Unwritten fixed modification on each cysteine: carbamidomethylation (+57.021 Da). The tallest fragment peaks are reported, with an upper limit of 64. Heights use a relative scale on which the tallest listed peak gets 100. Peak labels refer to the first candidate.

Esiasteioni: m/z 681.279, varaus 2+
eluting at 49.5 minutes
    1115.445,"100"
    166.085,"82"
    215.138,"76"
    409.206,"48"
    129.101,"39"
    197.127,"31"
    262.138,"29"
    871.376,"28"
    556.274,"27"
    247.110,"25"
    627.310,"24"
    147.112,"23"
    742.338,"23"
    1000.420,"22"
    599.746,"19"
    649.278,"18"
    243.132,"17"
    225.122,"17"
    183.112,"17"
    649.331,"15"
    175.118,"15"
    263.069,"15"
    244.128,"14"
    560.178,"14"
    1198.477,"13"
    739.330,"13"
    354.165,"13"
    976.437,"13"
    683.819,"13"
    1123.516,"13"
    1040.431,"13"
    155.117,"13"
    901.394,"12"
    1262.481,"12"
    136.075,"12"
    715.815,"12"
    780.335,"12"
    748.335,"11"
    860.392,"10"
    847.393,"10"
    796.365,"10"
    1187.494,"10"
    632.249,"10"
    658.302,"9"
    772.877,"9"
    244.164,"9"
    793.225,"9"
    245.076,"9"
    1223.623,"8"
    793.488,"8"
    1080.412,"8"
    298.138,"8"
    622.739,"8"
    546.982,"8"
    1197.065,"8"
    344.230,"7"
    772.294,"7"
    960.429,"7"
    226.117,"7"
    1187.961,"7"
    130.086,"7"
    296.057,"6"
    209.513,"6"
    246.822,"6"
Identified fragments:
y1 +K 147.11
y2 +D 262.14
y3 +F 409.21
y4 +F 556.27
y5 +A 627.31
y6 +D 742.34
y7 +E 871.38
y8 +E 1000.42
y9 +D 1115.45
y10 +M[Oxidation] 1262.48
b2 +VM[Oxidation] 247.11
y1-18 129.10
y1-17 130.09
y2-18 244.13
y10-64 1198.48
y10-18^2 622.74
b2-64 183.11
b3-64 298.14
p-64^2 649.28
Putative peptide: VM[Oxidation]DEEDAFFDK
Confidence in the match: 0.99
Mods: oxidation on M2
Molecular formula: C59H84N12O23S
Calculated mass: 1360.5493 Da
Share of listed intensity explained: 43%
Bonds covered: 10 of 10
Termini: one end was not made by the enzyme

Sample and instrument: The protease here was trypsin. These are HCD spectra acquired on Orbitrap Fusion Lumos.